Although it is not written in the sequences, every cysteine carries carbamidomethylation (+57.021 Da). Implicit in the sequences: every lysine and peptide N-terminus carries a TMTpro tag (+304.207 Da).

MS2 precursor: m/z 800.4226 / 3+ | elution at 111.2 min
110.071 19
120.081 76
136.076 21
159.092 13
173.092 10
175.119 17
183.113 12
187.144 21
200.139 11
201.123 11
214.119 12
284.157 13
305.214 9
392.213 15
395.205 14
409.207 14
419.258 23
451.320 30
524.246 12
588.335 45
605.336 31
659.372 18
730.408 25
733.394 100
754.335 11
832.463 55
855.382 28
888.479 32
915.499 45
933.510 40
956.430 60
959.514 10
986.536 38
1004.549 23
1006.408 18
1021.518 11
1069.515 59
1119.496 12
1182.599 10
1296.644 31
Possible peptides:
1) NWQVTAVNILTTTEEGYR	99%
Modifications: only the fixed ones | Calculated monoisotopic mass: 2398.2453 Da | Precursor error: +0.3 ppm | Backbone bonds with an ion: 15 of 17 | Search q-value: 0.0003 | Protein: Glutamate receptor 1 (Gria1, P19490) | Protein's organism: Rattus norvegicus | Stretches of unproven order: T13-E14, G16-Y17
Peak identities: Y immonium = 136.076; W immonium = 159.092; int. TA = 173.092; y1 = 175.119; int. VT-H2O = 183.113; int. VT = 201.123; int. VN = 214.119; whole tag = 305.214; y3 = 395.205; b1 = 419.258; y4 = 524.246; b2 = 605.336; b3 = 733.394; y6 = 754.335; b4 = 832.463; y7 = 855.382; b5-H2O = 915.499; b5 = 933.510; y8 = 956.430; b6-H2O = 986.536; b6 = 1004.549; y9 = 1069.515; y10 = 1182.599; y11 = 1296.644

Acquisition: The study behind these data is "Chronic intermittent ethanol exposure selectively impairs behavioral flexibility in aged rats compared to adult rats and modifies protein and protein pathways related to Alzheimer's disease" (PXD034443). Taxon: Rattus norvegicus. The sample: material: hippocampus; time: young adult (8 weeks old at start); extract: phosphopeptide enrichment; tmt mix: ethanol gavage and water gavage rats; fraction: 3. Digestion of the proteins employed trypsin. For these measurements the instrument was Q Exactive HF.